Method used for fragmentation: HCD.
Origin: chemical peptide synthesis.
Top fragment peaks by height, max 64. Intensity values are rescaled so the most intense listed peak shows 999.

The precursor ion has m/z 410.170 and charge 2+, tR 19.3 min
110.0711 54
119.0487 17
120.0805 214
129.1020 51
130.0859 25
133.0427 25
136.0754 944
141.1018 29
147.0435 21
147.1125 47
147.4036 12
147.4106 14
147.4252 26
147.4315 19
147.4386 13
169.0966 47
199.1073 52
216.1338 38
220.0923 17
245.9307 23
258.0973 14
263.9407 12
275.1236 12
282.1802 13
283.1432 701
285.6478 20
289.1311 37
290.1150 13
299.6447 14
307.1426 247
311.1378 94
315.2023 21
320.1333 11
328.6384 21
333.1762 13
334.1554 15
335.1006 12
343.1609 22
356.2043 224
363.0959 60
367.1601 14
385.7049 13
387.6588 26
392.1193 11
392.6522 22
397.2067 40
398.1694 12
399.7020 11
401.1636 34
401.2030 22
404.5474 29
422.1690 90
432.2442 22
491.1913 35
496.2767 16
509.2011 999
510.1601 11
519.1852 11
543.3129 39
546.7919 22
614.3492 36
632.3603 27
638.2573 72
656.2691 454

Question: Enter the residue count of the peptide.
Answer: Residues: 6.

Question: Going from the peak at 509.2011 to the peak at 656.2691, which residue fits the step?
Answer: They sit 147.0680 apart, and that matches phenylalanine (F) (residue mass 147.0684).

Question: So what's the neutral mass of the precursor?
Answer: Using (m/z − 1.00728) × 2, the mass is 818.325 Da.

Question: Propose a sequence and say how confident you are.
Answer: {"YFSDC[Carbamidomethyl]K": "98%"}

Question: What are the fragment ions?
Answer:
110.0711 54 unknown
119.0487 17 unknown
120.0805 214 imm. F
129.1020 51 y1-H2O
130.0859 25 y1-NH3
133.0427 25 imm. C(cam)
136.0754 944 imm. Y
141.1018 29 unknown
147.0435 21 unknown
147.1125 47 y1
147.4036 12 unknown
147.4106 14 unknown
147.4252 26 unknown
147.4315 19 unknown
147.4386 13 unknown
169.0966 47 unknown
199.1073 52 unknown
216.1338 38 unknown
220.0923 17 unknown
245.9307 23 unknown
258.0973 14 unknown
263.9407 12 unknown
275.1236 12 unknown
282.1802 13 unknown
283.1432 701 a2
285.6478 20 unknown
289.1311 37 y2-H2O
290.1150 13 y2-NH3
299.6447 14 unknown
307.1426 247 y2
311.1378 94 b2
315.2023 21 unknown
320.1333 11 unknown
328.6384 21 y5++
333.1762 13 unknown
334.1554 15 unknown
335.1006 12 unknown
343.1609 22 unknown
356.2043 224 unknown
363.0959 60 internal SDC[Carbamidomethyl]
367.1601 14 unknown
385.7049 13 unknown
387.6588 26 unknown
392.1193 11 unknown
392.6522 22 unknown
397.2067 40 unknown
398.1694 12 b3
399.7020 11 unknown
401.1636 34 parent-H2O++
401.2030 22 unknown
404.5474 29 unknown
422.1690 90 y3
432.2442 22 unknown
491.1913 35 y4-H2O
496.2767 16 unknown
509.2011 999 y4
510.1601 11 internal FSDC[Carbamidomethyl]
519.1852 11 unknown
543.3129 39 unknown
546.7919 22 unknown
614.3492 36 unknown
632.3603 27 unknown
638.2573 72 y5-H2O
656.2691 454 y5

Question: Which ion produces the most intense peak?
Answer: The annotation at m/z 509.2011 is y4, which stands for the last 4 residues (SDCK), charge 1+.

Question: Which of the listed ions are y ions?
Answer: y1, y2, y3, y4 and y5.

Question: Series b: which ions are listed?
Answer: b2 and b3.

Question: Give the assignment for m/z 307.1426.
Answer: Ion: y2. m/z: 307.1426. Corresponds to the last 2 residues (CK), charge 1+.